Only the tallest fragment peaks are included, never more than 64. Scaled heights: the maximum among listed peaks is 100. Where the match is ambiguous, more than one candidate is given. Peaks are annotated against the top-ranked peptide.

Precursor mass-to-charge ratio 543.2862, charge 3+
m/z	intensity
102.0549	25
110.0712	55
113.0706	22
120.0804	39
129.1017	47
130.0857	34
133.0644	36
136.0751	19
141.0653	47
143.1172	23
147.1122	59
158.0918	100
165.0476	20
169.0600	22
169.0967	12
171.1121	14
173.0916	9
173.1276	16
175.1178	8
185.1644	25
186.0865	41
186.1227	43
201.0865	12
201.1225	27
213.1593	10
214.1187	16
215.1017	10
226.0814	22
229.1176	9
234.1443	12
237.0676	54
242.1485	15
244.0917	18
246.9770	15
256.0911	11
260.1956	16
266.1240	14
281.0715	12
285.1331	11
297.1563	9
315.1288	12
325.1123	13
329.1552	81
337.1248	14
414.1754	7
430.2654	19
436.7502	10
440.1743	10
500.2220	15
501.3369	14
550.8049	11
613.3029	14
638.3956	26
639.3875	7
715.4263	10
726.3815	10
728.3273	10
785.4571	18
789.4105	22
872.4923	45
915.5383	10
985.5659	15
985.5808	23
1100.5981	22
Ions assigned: 102.05 Imm-E, 110.07 Imm-H, 120.08 Imm-F, 129.10 y1-H2O, 130.09 y1-NH3, 147.11 y1, 158.09 a2, 169.06 b2-NH3, 186.09 b2, 260.20 y2, 315.13 b3, 436.75 y7^2, 500.22 SFHQ internal, 501.34 y4, 550.80 y9^2, 638.40 y5, 785.46 y6, 872.49 y7, 985.58 y8, 1100.60 y9
Candidates, best first:
1) NAENVDLSFHQLLK: near certain, 99%
PTMs: none | Formula: C72H114N20O23 | Theoretical neutral mass: 1626.8366 Da | Error: +0.1 ppm | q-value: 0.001 | Source protein: Rab family GTPase (DASC09_030390, A0AAV5QMN9) | Residues: 162-175

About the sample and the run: organism=Saccharomycopsis capsularis. Sample details: strain: NRRL Y-17639; genotype: tRNA-Leu(CAG) deletion; material: cells; treatment: sporulation condition; medium: YM agar; time: 24 days at 25 °C. Digestion: trypsin. What were the spectra measured on? Q Exactive. Peaks come from MaxQuant's processed lists, in which most multiply charged fragments are given as 1+.